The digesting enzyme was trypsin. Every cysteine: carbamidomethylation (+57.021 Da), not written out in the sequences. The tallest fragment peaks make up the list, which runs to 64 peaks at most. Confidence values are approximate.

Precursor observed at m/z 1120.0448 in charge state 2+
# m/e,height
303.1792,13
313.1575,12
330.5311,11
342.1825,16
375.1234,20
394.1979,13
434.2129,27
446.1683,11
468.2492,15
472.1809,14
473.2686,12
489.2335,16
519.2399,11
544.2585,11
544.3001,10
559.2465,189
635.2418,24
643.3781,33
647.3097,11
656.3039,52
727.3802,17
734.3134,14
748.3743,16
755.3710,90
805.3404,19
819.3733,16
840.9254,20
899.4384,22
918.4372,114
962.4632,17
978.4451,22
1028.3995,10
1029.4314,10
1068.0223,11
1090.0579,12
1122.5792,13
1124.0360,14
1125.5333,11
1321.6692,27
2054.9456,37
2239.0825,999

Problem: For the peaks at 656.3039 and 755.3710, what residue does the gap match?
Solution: Taking the difference yields 99.0671, in agreement with valine (V), residue mass 99.0684.

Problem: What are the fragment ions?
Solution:
303.18,y3
434.21,y4
446.17,int(AVCD)
472.18,int(VCDP)
559.25,b5
656.30,b6
727.38,a7
748.37,y7
755.37,b7
840.93,y15++
918.44,b8
962.46,y9
978.45,y17++
1125.53,y10
1321.67,y12
2054.95,y18
2239.08,p

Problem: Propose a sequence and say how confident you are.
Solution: IAVCDPVYPVYVDTNVMAGR, 99%